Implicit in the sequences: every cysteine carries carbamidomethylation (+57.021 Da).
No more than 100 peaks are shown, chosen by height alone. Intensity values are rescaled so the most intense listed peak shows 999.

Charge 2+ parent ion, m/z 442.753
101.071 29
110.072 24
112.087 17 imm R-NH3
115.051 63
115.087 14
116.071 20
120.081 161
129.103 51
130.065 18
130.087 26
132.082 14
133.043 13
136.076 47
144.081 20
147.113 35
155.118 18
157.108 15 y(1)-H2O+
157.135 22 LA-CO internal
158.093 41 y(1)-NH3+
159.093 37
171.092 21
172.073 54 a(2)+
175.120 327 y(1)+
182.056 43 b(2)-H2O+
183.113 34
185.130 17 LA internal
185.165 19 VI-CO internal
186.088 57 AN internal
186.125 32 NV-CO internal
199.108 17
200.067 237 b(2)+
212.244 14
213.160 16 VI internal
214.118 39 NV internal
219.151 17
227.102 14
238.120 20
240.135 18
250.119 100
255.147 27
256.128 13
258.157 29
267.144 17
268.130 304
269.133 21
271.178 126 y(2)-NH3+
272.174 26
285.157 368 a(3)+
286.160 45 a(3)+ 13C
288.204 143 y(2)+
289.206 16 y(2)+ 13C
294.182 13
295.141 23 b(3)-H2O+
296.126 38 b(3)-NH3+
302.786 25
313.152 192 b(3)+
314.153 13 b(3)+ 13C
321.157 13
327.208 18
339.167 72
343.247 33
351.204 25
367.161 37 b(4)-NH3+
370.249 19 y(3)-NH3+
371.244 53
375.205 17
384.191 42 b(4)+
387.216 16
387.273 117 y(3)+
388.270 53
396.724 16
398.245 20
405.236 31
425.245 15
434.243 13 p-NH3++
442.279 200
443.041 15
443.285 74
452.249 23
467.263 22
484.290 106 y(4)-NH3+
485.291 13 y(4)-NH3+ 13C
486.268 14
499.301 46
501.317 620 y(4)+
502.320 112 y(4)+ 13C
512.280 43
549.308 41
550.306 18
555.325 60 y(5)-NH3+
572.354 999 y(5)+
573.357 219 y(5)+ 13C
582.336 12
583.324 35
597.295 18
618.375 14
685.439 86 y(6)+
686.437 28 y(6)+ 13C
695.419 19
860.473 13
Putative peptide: (fo)-GNLANVIR
Probability: 0.85
Alternative assignments: anything else (0.15)
Formula: C37H65N13O12; Explained intensity: 65%; Observed mass: 883.491 Da

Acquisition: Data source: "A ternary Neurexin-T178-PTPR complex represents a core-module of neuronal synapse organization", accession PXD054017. Organisms in this study: Mus musculus and Rattus norvegicus. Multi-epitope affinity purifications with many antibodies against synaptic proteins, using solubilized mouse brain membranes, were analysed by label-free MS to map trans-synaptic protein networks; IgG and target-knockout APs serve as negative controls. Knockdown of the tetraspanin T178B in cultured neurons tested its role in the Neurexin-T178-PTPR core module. The proteins had been digested by trypsin. For these spectra the fragmentation method was HCD.